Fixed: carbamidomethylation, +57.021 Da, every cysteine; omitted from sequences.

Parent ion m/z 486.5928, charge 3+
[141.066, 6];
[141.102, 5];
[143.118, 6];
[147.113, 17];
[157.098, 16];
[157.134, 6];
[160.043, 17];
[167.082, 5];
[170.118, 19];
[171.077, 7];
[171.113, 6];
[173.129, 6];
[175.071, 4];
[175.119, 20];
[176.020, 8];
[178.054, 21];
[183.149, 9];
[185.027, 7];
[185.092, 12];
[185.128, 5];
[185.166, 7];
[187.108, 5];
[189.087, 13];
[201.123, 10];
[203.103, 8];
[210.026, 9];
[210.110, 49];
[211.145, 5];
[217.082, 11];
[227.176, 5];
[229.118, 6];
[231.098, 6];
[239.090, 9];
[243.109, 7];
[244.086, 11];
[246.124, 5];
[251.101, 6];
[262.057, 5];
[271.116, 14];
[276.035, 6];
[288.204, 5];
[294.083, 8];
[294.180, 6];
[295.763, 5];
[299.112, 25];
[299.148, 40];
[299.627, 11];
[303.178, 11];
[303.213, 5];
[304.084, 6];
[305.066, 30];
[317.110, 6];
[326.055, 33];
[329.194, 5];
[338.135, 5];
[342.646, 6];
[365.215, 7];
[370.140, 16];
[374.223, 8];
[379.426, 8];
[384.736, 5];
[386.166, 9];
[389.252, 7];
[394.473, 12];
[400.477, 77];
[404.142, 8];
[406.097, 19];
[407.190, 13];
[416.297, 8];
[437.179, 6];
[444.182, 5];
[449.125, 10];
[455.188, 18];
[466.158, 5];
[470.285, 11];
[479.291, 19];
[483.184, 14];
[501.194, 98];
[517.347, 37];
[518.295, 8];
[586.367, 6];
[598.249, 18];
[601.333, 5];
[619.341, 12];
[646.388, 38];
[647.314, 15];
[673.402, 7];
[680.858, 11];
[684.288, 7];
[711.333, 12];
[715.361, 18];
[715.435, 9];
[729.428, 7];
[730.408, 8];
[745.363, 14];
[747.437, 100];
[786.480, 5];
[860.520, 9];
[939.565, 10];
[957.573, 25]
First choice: PSSNDPLTETIRK
ID confidence: 99%
Formula: C61H104N18O23; Precursor mass error: +3.0 ppm; Intensity explained: 38%; Backbone bonds with an ion: 11 of 12; Protein's organism: Mus musculus; Observed mass: 1456.757 Da; Residues whose order the peaks leave open: S3-N4
Peak assignments: 747.437 -> y6, 501.194 -> b5, 646.388 -> y5, 517.347 -> y4, 957.573 -> y8, 479.291 -> y8++, 598.249 -> b6, 147.113 -> y1, 157.098 -> a2, 483.184 -> b5-H2O, 711.333 -> b7, 185.092 -> b2, 470.285 -> y8-H2O++, 680.858 -> y12++, 939.565 -> y8-H2O, 860.520 -> y7, 386.166 -> b4, 404.142 -> internal SSND, 730.408 -> y6-NH3, 374.223 -> y6++, 416.297 -> y3, 365.215 -> y6-H2O++, 729.428 -> y6-H2O, 317.110 -> internal SND, 303.213 -> y2, 167.082 -> b2-H2O

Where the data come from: The biological material was derived from Mus musculus. The sample: material: cerebrospinal fluid. Digested with trypsin. Tandem mass spectra were obtained on Q Exactive HF by means of HCD fragmentation.